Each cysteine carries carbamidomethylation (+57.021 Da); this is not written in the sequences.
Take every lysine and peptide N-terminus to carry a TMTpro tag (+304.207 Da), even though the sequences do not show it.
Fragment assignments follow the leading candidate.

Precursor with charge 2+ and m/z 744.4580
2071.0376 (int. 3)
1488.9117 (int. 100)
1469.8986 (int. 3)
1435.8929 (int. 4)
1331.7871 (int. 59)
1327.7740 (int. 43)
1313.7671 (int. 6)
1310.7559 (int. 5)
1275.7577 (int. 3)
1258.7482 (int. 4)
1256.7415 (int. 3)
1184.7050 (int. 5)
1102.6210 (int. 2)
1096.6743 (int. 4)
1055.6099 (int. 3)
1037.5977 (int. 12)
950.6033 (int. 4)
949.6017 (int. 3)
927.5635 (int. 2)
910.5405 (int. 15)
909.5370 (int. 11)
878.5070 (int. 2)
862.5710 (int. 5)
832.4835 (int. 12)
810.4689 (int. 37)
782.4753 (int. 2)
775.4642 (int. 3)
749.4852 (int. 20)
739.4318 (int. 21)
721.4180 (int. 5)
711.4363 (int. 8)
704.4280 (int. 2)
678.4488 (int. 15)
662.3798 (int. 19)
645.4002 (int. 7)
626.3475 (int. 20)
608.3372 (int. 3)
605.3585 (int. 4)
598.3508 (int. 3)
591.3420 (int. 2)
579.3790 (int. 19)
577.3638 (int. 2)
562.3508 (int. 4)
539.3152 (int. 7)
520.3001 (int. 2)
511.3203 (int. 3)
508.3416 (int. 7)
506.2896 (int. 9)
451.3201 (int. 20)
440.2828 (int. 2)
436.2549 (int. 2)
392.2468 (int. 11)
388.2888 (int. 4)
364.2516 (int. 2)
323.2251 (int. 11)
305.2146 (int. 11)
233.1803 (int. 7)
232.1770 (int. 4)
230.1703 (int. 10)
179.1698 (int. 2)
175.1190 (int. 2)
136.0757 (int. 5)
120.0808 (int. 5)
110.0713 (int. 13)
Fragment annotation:
- y1 +K, 451.3201
- y2 +Q, 579.3790
- y3 +V, 678.4488
- y4 +A, 749.4852
- y5 +I, 862.5710
- y6 +S, 949.6017
- y7 +F, 1096.6743
- b1 +S, 392.2468
- b2 +F, 539.3152
- b3 +S, 626.3475
- b4 +I, 739.4318
- b5 +A, 810.4689
- b6 +V, 909.5370
- b7 +Q, 1037.5977
- y2-NH3, 562.3508
- b3-H2O, 608.3372
- b4-H2O, 721.4180
- a1, 364.2516
- a2, 511.3203
- a3, 598.3508
- a4, 711.4363
- a5, 782.4753
- imm(F), 120.0808
- cleaved tag, 305.2146
Proposed sequence: SFSIAVQK
Est. probability: 0.99
Modifications: only the fixed ones; Formula: C56[13C]14H116N12[15N]4O18; Precursor mass error: +0.7 ppm; Matched intensity: 39%; Cleavages seen: 7 of 7; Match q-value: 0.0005; Order taken from the database: none

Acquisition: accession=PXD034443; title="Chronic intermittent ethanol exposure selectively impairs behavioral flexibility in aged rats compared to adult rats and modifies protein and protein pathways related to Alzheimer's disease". The specimen is from Rattus norvegicus. Sample details: material: hippocampus; time: aged (70 weeks old at start); tmt mix: ethanol gavage and water gavage rats; fraction: 5. Proteins were subjected to digestion with trypsin. Recorded on Q Exactive HF.